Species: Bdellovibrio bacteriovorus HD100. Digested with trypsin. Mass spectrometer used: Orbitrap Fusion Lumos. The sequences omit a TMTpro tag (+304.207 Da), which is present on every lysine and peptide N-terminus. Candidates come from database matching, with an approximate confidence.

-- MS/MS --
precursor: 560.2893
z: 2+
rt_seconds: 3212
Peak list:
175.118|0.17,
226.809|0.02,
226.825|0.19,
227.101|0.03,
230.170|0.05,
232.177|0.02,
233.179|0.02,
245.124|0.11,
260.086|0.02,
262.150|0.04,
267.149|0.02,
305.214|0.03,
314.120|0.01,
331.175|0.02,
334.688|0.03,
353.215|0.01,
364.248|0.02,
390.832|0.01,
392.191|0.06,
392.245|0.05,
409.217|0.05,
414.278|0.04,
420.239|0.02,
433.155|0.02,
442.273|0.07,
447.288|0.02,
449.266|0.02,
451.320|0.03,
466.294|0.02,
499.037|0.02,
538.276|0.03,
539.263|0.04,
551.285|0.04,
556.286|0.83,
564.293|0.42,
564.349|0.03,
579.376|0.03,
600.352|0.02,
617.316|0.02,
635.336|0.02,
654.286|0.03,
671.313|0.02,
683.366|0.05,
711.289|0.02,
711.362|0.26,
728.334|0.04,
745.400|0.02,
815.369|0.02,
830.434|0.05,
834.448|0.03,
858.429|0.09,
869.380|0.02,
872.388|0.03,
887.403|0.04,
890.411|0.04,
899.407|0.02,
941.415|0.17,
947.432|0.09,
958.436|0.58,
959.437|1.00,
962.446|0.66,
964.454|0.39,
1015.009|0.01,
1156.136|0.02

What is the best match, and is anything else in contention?
1) SGDFFSR | 0.99

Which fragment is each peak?
y4+: 556.286
b3+: 564.293
b4+: 711.362
y1+: 175.118
y2-NH3+: 245.124
b5+: 858.429
y3-NH3+: 392.191
a4+: 683.366
a5+: 830.434
y3+: 409.217
b1+: 392.245
y2+: 262.150
y4-NH3+: 539.263
prec-H2O++: 551.285
y6+: 728.334
tag ion: 305.214
y4-H2O+: 538.276
y5-NH3+: 654.286
y5+: 671.313
b2+: 449.266
a1+: 364.248